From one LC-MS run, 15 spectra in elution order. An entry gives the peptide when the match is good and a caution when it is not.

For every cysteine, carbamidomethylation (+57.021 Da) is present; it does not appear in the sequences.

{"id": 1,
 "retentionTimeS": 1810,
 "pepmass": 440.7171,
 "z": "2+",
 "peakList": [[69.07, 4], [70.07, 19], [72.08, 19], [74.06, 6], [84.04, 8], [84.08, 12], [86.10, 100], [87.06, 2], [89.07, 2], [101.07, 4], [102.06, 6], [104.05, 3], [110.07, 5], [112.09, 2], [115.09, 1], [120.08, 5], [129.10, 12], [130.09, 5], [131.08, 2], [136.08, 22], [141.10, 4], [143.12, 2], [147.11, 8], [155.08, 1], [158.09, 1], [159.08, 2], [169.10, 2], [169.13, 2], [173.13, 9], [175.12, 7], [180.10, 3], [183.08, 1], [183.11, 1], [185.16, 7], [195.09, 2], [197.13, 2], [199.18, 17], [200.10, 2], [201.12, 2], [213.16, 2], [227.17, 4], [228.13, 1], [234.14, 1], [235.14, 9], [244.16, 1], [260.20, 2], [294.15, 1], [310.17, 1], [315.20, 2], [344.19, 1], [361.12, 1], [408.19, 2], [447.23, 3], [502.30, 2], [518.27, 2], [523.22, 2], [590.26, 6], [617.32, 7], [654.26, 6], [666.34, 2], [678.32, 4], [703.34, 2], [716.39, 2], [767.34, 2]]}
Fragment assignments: y(1) (147.11), y(2) (294.15), y(3) (408.19), y(4) (523.22), y(5) (654.26), y(6) (767.34), b(2) (227.17), y(1)-H2O (129.10), y(1)-NH3 (130.09), y(3)-CH4SO (344.19), y(5)-CH4SO (590.26), y(6)-CH4SO (703.34), a(2) (199.18), internal MDN (361.12), K-NH3 immonium (84.08), L/I immonium (86.10), N immonium (87.06), M immonium (104.05)
Candidate peptides:
1. ILMDNM[+15.9949]K: 99%
PTMs: oxidation on M6 | Calculated monoisotopic mass: 879.4194 Da | Cleavages seen: 6 of 6

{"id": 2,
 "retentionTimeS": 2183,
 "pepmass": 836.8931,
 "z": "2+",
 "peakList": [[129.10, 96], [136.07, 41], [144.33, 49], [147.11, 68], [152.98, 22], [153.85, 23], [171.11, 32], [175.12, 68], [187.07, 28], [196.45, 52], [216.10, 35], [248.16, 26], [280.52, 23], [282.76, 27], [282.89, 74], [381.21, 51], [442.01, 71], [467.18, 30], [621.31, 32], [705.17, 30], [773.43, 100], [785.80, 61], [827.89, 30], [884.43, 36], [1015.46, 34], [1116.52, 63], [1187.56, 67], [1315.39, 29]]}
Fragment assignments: y(1) (147.11), y(2) (248.16), y(7) (884.43), y(8) (1015.46), y(9) (1116.52), y(10) (1187.56), b(2) (171.11), y(1)-H2O (129.10), precursor-H2O 2+ (827.89), Y immonium (136.07)
Candidate peptides:
1. LGEGEATMTKDEYTK: 99%
PTMs: none | Calculated monoisotopic mass: 1671.7662 Da | Cleavages seen: 7 of 14

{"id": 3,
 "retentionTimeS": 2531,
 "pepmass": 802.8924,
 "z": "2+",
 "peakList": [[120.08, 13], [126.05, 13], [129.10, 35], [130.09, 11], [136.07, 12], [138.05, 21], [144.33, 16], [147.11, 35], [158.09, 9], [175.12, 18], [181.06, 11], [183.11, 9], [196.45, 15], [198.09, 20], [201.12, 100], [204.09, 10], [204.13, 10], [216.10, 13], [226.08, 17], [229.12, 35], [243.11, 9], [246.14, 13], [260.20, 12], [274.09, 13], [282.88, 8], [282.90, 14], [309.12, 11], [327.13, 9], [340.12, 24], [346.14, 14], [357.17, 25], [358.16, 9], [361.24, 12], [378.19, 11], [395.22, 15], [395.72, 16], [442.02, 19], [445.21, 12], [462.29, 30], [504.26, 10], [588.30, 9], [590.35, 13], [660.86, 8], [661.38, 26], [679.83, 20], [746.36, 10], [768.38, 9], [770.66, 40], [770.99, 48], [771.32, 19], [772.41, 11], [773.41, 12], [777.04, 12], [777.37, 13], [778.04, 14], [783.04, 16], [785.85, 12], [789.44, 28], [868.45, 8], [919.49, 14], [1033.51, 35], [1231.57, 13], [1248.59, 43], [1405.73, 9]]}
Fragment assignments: y(1) (147.11), y(2) (260.20), y(3) (361.24), y(4) (462.29), y(5) (590.35), y(6) (661.38), y(7) (789.44), y(7) 2+ (395.22), y(9) (1033.51), y(11) (1248.59), b(2) (229.12), b(3) (357.17), y(1)-H2O (129.10), y(1)-NH3 (130.09), y(7)-NH3 (772.41), y(11)-NH3 (1231.57), y(12)-H2O 2+ (679.83), a(2) (201.12), internal QS-H2O (198.09), internal QS (216.10)
Candidate peptides:
1. DLQSQDEQAQTTLK: 99%
PTMs: none | Calculated monoisotopic mass: 1603.7689 Da | Cleavages seen: 10 of 13

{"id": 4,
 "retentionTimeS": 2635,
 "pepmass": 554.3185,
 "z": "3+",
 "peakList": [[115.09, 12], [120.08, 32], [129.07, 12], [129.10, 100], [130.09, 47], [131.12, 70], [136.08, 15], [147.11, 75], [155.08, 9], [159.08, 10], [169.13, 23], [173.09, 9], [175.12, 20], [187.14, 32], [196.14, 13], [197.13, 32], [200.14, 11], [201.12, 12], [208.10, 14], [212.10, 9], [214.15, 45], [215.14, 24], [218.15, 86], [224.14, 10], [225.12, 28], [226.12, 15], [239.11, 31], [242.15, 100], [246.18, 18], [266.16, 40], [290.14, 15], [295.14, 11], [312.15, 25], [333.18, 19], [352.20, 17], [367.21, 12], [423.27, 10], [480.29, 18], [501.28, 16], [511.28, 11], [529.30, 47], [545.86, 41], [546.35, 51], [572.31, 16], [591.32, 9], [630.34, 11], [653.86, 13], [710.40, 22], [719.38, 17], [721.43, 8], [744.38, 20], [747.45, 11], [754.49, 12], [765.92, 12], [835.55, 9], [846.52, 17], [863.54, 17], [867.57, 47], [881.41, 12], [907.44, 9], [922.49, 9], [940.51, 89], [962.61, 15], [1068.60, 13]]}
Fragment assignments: y(1) (147.11), y(2) (218.15), y(3) (333.18), y(5) (529.30), y(6) (630.34), y(7) (744.38), y(9) (940.51), y(10) (1068.60), y(12) 2+ (653.86), y(13) 2+ (710.40), b(2) (242.15), b(6) (721.43), y(1)-H2O (129.10), y(1)-NH3 (130.09), y(2)-H2O (200.14), y(2)-NH3 (201.12), y(5)-H2O (511.28), y(9)-H2O (922.49), y(14)-NH3 2+ (765.92), b(2)-H2O (224.14), b(2)-NH3 (225.12), a(2) (214.15), internal PV-CO (169.13), internal LT-CO (187.14), internal PV (197.13), internal LT (215.14), internal TH (239.11), internal HK (266.16), internal PVD (312.15), internal LTH (352.20), internal THK (367.21), internal LTHK (480.29)
Candidate peptides:
1. LQLTHKPVNTPVDAK: 99%
PTMs: none | Calculated monoisotopic mass: 1659.9308 Da | Cleavages seen: 10 of 14

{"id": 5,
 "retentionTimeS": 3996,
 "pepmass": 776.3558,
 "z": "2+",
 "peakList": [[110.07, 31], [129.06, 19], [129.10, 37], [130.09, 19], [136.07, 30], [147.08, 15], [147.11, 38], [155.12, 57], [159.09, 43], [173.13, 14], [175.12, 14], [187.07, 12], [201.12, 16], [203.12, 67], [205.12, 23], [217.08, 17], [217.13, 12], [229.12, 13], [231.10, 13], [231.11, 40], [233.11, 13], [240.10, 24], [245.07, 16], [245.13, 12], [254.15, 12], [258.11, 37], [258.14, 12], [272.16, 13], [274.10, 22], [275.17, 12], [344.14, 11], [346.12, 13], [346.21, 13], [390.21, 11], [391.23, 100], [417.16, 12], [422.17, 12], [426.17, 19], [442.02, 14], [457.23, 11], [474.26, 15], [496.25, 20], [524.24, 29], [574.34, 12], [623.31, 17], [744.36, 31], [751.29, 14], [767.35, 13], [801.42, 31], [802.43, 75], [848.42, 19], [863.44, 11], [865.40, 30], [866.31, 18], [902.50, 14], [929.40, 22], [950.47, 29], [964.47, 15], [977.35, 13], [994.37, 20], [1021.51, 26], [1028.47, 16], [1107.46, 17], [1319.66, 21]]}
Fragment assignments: y(1) (147.11), y(9) (929.40), y(10) (1028.47), b(2) (187.07), b(3) (274.10), b(5) (524.24), b(6) (623.31), y(1)-H2O (129.10), y(1)-NH3 (130.09), y(9)-CH4SO (865.40), y(10)-CH4SO (964.47), a(5) (496.25), precursor-CH4SO 2+ (744.36), precursor-H2O 2+ (767.35), H immonium (110.07)
Candidate peptides:
1. DASLHVFSDASGAM[+15.9949]K: 90%
PTMs: oxidation on M14 | Calculated monoisotopic mass: 1550.7035 Da | Cleavages seen: 5 of 14

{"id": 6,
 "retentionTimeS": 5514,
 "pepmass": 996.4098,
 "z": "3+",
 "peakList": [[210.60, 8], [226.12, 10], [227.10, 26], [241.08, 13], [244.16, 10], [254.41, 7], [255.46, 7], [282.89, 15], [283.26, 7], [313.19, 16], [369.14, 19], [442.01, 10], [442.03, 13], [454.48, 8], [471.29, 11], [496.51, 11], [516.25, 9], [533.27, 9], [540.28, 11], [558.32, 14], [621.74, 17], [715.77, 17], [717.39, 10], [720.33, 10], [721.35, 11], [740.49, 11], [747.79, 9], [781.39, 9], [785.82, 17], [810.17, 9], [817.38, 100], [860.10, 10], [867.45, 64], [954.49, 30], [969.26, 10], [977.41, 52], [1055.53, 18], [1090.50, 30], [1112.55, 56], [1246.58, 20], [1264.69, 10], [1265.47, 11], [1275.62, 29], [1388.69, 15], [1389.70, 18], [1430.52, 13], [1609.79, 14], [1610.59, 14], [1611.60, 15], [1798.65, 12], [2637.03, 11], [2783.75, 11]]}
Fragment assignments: y(6) (720.33), y(7) (817.38), y(8) (977.41), y(9) (1090.50), y(11) (1246.58), b(2) (241.08), b(3) (369.14), b(12) (1265.47), b(15) (1610.59), b(17) (1798.65), b(15) iso1 (1611.60)
Candidate peptides:
1. [-17.0265]-QEQPESGGCTHASEEMGVLCPNGCELK: 90%
PTMs: cyclisation to pyroglutamate on the N-terminus | Calculated monoisotopic mass: 2986.2201 Da | Cleavages seen: 10 of 26

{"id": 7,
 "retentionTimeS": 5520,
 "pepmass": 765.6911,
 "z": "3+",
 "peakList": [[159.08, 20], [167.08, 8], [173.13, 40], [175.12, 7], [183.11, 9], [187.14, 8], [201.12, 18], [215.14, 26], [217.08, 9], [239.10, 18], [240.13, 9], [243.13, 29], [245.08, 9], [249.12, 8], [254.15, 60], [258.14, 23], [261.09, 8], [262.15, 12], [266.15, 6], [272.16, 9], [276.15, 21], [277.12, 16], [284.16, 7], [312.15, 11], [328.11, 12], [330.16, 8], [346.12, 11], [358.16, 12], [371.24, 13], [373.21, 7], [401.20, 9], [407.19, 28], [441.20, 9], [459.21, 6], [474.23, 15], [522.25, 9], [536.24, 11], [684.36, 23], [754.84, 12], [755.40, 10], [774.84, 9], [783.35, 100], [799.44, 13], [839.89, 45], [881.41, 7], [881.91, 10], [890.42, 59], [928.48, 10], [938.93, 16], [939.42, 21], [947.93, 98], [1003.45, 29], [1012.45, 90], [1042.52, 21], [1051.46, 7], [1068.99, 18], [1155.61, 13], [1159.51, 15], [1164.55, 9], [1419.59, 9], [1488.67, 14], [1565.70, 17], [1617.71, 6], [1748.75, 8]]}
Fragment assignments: y(2) (276.15), y(3) (407.19), y(4) (536.24), y(8) (1051.46), y(9) (1164.55), y(12) 2+ (754.84), y(13) (1565.70), y(13) 2+ (783.35), y(14) 2+ (839.89), y(15) 2+ (890.42), y(16) 2+ (947.93), y(17) 2+ (1012.45), y(18) 2+ (1068.99), b(2) (159.08), b(3) (272.16), b(4) (401.20), y(2)-H2O (258.14), y(13)-NH3 2+ (774.84), y(15)-H2O 2+ (881.41), y(15)-NH3 2+ (881.91), y(16)-H2O 2+ (938.93), y(16)-NH3 2+ (939.42), y(17)-H2O 2+ (1003.45), b(3)-H2O (254.15), a(4) (373.21), internal SL-CO (173.13), internal SL-H2O (183.11), internal TL-CO (187.14), internal SL (201.12), internal TL (215.14), internal DT (217.08), internal LE (243.13), internal ED (245.08), internal ME (261.09), internal SLE-H2O (312.15), internal EDT-H2O (328.11), internal SLE (330.16), internal EDT (346.12), internal LED (358.16), internal LEDT (459.21)
Candidate peptides:
1. ASLEDTLGNTELRNNMEMEK: 99%
PTMs: none | Calculated monoisotopic mass: 2294.0519 Da | Cleavages seen: 12 of 19

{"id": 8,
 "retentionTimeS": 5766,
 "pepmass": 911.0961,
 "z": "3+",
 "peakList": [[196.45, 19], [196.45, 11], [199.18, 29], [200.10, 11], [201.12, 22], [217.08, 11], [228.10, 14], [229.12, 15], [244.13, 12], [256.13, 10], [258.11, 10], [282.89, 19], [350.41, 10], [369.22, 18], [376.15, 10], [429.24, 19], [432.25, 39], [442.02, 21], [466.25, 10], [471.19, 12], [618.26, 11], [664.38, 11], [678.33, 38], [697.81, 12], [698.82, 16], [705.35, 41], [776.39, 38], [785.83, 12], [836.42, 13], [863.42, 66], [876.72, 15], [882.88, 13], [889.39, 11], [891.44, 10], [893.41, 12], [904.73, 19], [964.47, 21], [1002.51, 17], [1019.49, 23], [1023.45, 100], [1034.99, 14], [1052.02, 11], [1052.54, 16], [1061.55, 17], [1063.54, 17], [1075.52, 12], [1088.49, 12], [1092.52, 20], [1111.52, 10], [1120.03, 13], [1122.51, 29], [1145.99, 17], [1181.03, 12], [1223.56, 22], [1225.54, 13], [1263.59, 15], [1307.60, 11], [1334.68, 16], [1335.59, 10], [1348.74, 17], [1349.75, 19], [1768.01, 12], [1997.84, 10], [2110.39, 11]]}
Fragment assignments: y(4) (432.25), y(7) (705.35), y(8) (776.39), y(9) (863.42), y(10) (1023.45), y(11) (1122.51), y(12) (1223.56), b(2) (217.08), b(11) (1263.59)
Candidate peptides:
1. ESSAQLPHLWNSSATVCSASADGTVR: 90%
PTMs: only the fixed ones | Calculated monoisotopic mass: 2730.2668 Da | Cleavages seen: 9 of 25

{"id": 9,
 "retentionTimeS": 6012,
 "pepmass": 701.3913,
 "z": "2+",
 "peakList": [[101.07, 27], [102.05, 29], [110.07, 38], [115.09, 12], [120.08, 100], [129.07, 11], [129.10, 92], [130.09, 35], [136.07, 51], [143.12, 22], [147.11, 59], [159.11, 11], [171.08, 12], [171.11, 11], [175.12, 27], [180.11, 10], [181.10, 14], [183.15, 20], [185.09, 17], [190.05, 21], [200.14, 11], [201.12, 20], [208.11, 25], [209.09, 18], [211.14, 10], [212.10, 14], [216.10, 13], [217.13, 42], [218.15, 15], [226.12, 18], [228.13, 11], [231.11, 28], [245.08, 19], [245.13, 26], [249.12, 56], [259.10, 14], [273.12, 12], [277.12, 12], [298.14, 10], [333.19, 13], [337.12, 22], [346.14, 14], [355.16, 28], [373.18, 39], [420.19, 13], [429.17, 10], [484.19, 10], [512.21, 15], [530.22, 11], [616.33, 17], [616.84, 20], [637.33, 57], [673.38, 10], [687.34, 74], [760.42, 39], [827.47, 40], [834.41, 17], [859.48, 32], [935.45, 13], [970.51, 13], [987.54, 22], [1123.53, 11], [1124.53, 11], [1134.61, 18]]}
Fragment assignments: y(1) (147.11), y(6) (673.38), y(7) (760.42), y(8) (859.48), y(9) (987.54), y(10) (1134.61), y(11) 2+ (616.33), b(2) (171.11), y(1)-H2O (129.10), y(1)-NH3 (130.09), y(9)-NH3 (970.51), a(2) (143.12), internal SGQ (273.12), internal PFQ (373.18), Q immonium (101.07), E immonium (102.05), F immonium (120.08), y(11) 2+ iso1 (616.84)
Candidate peptides:
1. GLPFQVSGQEIVK: 99%
PTMs: none | Calculated monoisotopic mass: 1400.7664 Da | Cleavages seen: 7 of 12
Likely co-fragmented peptide: EFSTTFPQEWK, 2+, precursor 700.33. Ions: b(2) (277.12), y(2) (333.19), y(5) (687.34), y(6) (834.41), y(7) (935.45), y(9) (1123.53)

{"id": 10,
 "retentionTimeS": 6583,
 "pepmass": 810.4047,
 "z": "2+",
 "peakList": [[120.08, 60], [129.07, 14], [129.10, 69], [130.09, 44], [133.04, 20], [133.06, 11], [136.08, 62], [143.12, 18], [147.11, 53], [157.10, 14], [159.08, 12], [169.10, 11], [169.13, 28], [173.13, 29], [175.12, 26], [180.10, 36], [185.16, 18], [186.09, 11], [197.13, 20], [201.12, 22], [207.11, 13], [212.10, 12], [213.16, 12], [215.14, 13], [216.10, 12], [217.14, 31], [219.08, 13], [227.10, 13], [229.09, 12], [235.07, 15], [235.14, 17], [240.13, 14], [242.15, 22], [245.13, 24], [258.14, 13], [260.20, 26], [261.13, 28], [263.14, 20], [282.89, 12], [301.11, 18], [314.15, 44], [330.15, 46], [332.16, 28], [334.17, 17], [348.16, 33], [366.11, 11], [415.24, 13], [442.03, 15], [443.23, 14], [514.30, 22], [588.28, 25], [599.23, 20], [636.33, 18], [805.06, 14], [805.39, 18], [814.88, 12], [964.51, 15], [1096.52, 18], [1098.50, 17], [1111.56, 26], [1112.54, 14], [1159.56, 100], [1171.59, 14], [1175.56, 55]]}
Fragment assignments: y(1) (147.11), y(2) (260.20), y(10) (1175.56), y(10) 2+ (588.28), b(2) (245.13), b(3) (332.16), y(1)-H2O (129.10), y(1)-NH3 (130.09), y(10)-CH4SO (1111.56), b(3)-H2O (314.15), a(2) (217.14), internal PEDEQ (599.23)
Candidate peptides:
1. IMSIPEDEQIGM[+15.9949]LK: 80%
2. IM[+15.9949]SIPEDEQIGMLK: 10%

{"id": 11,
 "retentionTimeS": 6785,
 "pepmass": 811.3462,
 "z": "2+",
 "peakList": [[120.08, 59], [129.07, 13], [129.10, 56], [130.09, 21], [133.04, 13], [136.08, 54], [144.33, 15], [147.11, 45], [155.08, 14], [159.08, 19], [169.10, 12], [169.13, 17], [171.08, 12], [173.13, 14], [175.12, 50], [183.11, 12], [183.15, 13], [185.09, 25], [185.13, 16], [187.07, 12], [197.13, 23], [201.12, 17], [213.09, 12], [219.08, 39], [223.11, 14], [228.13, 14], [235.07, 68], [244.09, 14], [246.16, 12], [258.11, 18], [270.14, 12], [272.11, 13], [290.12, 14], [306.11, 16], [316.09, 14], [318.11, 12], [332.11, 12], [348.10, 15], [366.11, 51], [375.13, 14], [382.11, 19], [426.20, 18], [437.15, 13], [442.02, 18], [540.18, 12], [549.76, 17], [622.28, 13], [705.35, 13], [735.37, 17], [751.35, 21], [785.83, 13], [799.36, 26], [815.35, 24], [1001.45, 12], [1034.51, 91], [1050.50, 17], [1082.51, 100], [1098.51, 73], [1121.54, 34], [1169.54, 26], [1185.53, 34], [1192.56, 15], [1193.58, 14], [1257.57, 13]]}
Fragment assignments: y(1) (175.12), y(2) (246.16), y(7) (815.35), y(9) (1001.45), y(10) (1098.51), y(10) 2+ (549.76), y(11) (1185.53), b(2) (235.07), b(3) (366.11), b(4) (437.15), y(7)-CH4SO (751.35), y(10)-CH4SO (1034.51), y(11)-CH4SO (1121.54), b(2)-CH4SO (171.08), b(3)-H2O (348.10), internal SMA-H2O (272.11), internal SMA (290.12), F immonium (120.08)
Candidate peptides:
1. M[+15.9949]SMASPSVGSM[+15.9949]FMAR: 40%
2. M[+15.9949]SMASPSVGSMFM[+15.9949]AR: 25%
3. MSM[+15.9949]ASPSVGSM[+15.9949]FMAR: 20%
4. MSM[+15.9949]ASPSVGSMFM[+15.9949]AR: 15%

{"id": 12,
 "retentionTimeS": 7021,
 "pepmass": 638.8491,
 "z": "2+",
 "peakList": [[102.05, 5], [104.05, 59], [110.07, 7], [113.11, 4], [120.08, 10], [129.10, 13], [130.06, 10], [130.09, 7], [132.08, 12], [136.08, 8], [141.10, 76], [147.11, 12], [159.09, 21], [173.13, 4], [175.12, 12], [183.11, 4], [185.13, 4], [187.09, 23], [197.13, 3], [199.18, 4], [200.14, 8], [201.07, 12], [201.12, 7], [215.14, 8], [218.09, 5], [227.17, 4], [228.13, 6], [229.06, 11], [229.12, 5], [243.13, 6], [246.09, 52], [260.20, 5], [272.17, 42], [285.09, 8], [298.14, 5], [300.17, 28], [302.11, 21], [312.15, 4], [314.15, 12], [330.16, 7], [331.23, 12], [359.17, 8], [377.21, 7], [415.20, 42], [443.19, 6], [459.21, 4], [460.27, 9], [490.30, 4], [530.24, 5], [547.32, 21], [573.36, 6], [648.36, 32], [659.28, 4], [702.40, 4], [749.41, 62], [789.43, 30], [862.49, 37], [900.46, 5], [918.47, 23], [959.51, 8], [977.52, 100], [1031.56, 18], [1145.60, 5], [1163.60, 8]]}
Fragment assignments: y(1) (175.12), y(3) (377.21), y(4) (490.30), y(5) (547.32), y(6) (648.36), y(7) (749.41), y(8) (862.49), y(9) (977.52), y(10) (1163.60), b(2) (300.17), b(3) (415.20), y(9)-H2O (959.51), y(10)-H2O (1145.60), a(2) (272.17), internal LT-H2O (197.13), internal DL-CO (201.12), internal LT (215.14), internal DL (229.12), internal WD (302.11), internal DLT-H2O (312.15), internal DLT (330.16), W immonium (159.09)
Candidate peptides:
1. LWDLTTGLTTR: 99%
PTMs: none | Calculated monoisotopic mass: 1275.6823 Da | Cleavages seen: 9 of 10
Likely co-fragmented peptide: MNLESEIEALK, 2+, precursor 638.83. Ions: y(1) (147.11), b(2) (246.09), y(2) (260.20), y(3) (331.23), b(3) (359.17), y(4) (460.27), y(5) (573.36), y(6) (702.40), y(7) (789.43), y(8) (918.47), y(9) (1031.56)

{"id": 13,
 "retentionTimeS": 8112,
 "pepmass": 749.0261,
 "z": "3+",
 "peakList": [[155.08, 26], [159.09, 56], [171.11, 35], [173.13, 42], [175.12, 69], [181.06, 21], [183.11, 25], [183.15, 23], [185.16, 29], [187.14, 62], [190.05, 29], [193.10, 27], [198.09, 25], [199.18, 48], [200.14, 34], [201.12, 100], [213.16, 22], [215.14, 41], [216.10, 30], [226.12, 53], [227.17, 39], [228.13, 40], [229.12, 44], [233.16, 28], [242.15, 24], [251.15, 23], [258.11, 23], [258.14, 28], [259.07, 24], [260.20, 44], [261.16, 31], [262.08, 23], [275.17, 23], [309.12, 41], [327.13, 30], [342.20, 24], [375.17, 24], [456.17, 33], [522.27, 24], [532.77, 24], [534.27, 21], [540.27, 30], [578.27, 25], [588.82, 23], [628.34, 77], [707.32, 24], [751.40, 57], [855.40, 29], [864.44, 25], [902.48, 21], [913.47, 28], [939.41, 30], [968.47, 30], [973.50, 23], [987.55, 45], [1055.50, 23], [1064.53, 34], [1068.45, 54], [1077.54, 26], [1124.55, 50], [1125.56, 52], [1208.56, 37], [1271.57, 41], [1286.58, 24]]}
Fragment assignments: y(5) (578.27), y(6) (707.32), y(8) (939.41), y(9) (1068.45), b(5) (540.27), b(10) (1064.53), b(10) 2+ (532.77), y(2)-H2O (258.14), b(5)-H2O (522.27)
Candidate peptides:
1. HTTLSPLENAIETMESTNEK: 90%
PTMs: none | Calculated monoisotopic mass: 2244.0580 Da | Cleavages seen: 6 of 19

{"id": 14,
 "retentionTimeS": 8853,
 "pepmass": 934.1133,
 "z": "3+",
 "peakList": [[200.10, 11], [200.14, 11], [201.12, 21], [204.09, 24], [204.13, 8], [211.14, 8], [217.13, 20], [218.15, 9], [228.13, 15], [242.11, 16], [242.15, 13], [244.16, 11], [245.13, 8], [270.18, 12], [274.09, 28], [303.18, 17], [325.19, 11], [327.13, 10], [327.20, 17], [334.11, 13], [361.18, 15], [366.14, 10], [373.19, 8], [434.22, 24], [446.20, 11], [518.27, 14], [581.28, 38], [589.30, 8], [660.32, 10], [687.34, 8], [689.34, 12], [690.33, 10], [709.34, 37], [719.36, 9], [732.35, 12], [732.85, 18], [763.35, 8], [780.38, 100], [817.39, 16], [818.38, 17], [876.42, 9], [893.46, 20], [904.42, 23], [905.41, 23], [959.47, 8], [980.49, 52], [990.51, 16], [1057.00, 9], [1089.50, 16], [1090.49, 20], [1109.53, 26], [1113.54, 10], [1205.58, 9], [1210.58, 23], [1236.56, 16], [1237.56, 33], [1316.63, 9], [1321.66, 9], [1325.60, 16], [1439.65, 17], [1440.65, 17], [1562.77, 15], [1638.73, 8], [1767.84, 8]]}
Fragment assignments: y(2) (303.18), y(3) (434.22), y(4) (581.28), y(5) (709.34), y(6) (780.38), y(7) (893.46), y(8) (980.49), y(9) (1109.53), y(10) (1210.58), y(11) (1325.60), y(12) (1439.65), y(14) (1638.73), b(3) (270.18), b(6) (589.30), y(6)-NH3 (763.35), y(7)-NH3 (876.42), b(10)-H2O (959.47), y(12) iso1 (1440.65)
Candidate peptides:
1. GVLSTMMGSLGQAQNDTESIAQFMQR: 90%
PTMs: none | Calculated monoisotopic mass: 2799.2990 Da | Cleavages seen: 14 of 25

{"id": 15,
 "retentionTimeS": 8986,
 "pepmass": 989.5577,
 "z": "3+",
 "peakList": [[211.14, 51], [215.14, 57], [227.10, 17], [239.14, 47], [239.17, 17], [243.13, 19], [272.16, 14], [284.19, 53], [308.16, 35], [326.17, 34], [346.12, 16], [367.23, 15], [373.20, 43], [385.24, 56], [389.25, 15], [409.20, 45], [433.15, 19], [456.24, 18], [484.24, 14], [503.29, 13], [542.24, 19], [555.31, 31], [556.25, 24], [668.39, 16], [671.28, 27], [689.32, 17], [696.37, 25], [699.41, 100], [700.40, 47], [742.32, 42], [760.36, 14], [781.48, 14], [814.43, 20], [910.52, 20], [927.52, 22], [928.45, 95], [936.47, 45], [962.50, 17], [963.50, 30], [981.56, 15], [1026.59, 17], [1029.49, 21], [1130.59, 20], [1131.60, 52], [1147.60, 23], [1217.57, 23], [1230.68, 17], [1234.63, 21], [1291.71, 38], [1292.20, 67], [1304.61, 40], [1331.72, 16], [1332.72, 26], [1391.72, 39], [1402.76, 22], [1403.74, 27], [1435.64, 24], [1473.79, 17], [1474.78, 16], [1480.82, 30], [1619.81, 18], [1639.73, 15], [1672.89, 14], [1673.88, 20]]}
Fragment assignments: y(3) (389.25), y(4) (503.29), y(6) (699.41), y(7) (814.43), y(8) (927.52), y(9) (1026.59), y(11) (1230.68), y(12) (1331.72), y(13) (1402.76), y(14) (1473.79), y(16) (1672.89), y(25) 2+ (1291.71), b(3) (284.19), b(4) (385.24), b(4)-H2O (367.23), internal IDP (326.17), internal PGTSL (456.24), internal PGTSLV (555.31), y(25) 2+ iso1 (1292.20), y(16) iso1 (1673.88)
Candidate peptides:
1. GLLTPGTSLVLLEAQAATGFVIDPVNNKK: 90%
PTMs: none | Calculated monoisotopic mass: 2965.6488 Da | Cleavages seen: 13 of 28

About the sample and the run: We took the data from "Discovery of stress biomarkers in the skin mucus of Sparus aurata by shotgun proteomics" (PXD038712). Source organism: Sparus aurata. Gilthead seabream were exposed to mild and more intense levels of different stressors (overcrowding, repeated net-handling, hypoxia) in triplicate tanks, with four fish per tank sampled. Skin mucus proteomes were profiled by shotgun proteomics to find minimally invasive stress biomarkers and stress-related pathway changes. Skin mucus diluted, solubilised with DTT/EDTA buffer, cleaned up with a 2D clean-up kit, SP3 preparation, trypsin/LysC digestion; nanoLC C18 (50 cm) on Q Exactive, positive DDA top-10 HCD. Sample conditions: material: skin mucus; treatment: hypoxia. The enzyme used for digestion was trypsin. Spectra from Q Exactive.